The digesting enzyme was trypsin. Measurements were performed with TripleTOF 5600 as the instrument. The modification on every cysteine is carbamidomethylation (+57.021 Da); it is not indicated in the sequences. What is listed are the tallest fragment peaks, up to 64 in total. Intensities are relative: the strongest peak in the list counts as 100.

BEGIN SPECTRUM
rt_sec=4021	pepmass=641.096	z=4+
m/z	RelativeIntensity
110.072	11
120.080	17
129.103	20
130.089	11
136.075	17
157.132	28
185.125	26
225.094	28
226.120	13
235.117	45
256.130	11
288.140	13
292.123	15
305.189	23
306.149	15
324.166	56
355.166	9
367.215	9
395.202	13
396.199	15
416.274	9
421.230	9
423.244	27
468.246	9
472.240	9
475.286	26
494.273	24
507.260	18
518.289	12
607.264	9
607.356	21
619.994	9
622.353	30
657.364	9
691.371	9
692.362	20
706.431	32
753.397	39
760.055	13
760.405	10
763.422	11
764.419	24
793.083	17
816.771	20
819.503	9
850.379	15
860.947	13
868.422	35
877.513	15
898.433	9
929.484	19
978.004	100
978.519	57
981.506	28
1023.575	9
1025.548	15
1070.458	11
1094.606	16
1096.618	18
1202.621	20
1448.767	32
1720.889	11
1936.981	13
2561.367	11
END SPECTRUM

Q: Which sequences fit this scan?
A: LAVSHVPHSGKPQELLDMFGISAK 99%

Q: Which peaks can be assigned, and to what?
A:
| m/z | ion |
|---|---|
| 110.072 | imm H |
| 120.080 | imm F |
| 129.103 | y1-H2O |
| 130.089 | y1-NH3 |
| 157.132 | a2 |
| 185.125 | b2 |
| 226.120 | internal PQ |
| 235.117 | internal PH |
| 324.166 | internal VSH |
| 395.202 | internal AVSH |
| 421.230 | b8^2 |
| 468.246 | internal PQEL |
| 475.286 | y5 |
| 607.356 | b6 |
| 619.994 | y17^3 |
| 622.353 | y6 |
| 753.397 | y7 |
| 760.055 | y21^3 |
| 793.083 | y22^3 |
| 816.771 | y23^3 |
| 860.947 | y16^2 |
| 868.422 | y8 |
| 929.484 | y17^2 |
| 978.004 | y18^2 |
| 981.506 | y9 |
| 1094.606 | y10 |
| 1448.767 | y13 |
| 1720.889 | y16 |
| 1936.981 | y18-H2O |
| 2561.367 | prec |